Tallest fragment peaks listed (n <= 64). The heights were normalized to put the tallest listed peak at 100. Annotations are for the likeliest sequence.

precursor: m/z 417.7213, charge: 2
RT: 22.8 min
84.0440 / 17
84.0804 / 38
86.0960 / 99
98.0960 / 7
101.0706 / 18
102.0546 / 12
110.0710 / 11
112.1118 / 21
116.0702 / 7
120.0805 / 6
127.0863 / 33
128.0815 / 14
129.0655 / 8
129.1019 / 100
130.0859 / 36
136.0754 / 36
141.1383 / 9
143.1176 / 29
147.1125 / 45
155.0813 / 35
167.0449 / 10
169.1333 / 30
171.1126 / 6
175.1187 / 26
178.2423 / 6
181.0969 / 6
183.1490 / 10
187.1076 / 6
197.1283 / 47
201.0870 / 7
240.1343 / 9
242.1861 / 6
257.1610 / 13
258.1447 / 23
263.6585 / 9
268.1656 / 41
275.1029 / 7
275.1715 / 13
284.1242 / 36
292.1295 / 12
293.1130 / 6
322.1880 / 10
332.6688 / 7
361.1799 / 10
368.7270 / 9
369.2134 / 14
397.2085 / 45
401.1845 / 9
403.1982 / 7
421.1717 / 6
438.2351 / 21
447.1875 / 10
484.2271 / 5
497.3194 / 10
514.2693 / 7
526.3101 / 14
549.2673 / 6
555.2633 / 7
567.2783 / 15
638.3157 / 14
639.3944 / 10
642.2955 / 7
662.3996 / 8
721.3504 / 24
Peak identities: no assignments
Best hit: unidentified
Precursor neutral mass: 833.428 Da

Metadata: Taxonomy: Prevotella intermedia ATCC 25611 = DSM 20706. The sample: strain: ATCC 25611; medium: brain-heart infusion and tryptic soy broth with hemin, vitamin K and cysteine; time: 24 h growth. For digestion, trypsin was used. Measurements were performed with Orbitrap Fusion Lumos as the instrument.